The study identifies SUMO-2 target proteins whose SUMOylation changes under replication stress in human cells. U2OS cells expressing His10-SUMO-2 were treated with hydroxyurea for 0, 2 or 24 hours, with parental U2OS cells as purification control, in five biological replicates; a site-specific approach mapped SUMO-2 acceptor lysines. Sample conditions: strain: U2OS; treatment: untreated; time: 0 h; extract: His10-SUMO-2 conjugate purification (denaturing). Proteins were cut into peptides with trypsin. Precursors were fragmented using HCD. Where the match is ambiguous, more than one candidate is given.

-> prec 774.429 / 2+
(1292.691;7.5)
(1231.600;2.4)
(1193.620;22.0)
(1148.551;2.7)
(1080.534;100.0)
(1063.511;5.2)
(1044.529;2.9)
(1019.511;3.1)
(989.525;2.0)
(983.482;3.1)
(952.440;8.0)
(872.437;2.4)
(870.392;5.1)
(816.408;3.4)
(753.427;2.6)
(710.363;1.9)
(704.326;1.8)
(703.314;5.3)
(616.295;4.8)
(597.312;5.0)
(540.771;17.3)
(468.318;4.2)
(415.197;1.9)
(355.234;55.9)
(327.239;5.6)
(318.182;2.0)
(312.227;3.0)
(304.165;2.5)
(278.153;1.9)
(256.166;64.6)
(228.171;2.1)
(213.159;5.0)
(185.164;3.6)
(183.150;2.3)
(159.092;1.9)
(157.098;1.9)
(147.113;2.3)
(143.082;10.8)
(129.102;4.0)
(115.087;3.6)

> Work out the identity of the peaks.
a1 at 115.087; y1-H2O at 129.102; b1 at 143.082; y1 at 147.113; LV-CO internal at 185.164; LV internal at 213.159; a2 at 228.171; b2 at 256.166; y2 at 278.153; a3 at 327.239; b3 at 355.234; b4 at 468.318; y8++ at 540.771; y9++ at 597.312; y5 at 710.363; y6 at 870.392; y7 at 983.482; y8-NH3 at 1063.511; y8 at 1080.534; y9 at 1193.620; y10 at 1292.691

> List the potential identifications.
* [Carbamyl]-VLVIPIC[Carbamidomethyl]FREMK: 0.99

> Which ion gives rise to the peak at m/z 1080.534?
m/z 1080.534 is due to y8, that is, the last 8 residues (PICFREMK), charge 1+.

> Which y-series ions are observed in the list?
y1, y2, y5, y6, y7, y8, y9 and y10.

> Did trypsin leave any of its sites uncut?
1 missed, following R9.